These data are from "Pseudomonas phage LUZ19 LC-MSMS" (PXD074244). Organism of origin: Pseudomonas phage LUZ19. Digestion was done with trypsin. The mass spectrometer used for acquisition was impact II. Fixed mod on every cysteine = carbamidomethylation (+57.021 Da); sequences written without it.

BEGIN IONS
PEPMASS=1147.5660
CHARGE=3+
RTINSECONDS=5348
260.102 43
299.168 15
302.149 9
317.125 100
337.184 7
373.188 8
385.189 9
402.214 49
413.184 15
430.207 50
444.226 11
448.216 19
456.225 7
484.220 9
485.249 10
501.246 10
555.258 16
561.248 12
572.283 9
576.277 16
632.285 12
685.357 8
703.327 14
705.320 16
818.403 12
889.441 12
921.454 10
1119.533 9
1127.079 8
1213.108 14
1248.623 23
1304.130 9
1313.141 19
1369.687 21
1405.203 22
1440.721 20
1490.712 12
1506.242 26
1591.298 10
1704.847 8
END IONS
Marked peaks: 448.216: y3 +WDK | 576.277: y4 +Q | 705.320: y5 +E | 818.403: y6 +L | 889.441: y7 +A | 1119.533: y9 +TE | 1490.712: y13 | 1704.847: y15 +TL | 921.454: y16^2 +H | 1127.079: y20^2 | 1213.108: y22^2 +GD | 1248.623: y23^2 +A | 1313.141: y24^2 +E | 1369.687: y25^2 +L | 1405.203: y26^2 +A | 1440.721: y27^2 +A | 1506.242: y28^2 +M | 1591.298: y30^2 +GI | 260.102: b2 +MQ | 317.125: b3 +G | 430.207: b4 +I | 561.248: b5 +M | 632.285: b6 +A | 703.327: b7 +A | 1304.130: y24-H2O^2 | 413.184: b4-NH3 | 402.214: a4 | 373.188: int GIMA
Peptide call: MQGIMAALEAGDINALHTLGTNVTEALEQWDK, 99%
Chemical formula: C148H238N40O50S2
Precursor mass error: +0.3 ppm
Cleavages seen: 19 of 31
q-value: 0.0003
Protein: Internal virion protein (gp36, A9J7C3)
Observed mass: 3439.676 Da
Stretches of unproven order: M1-Q2, G11-D12, I13-L16, T18-L19, G20-V23, T24-E25, W30-K32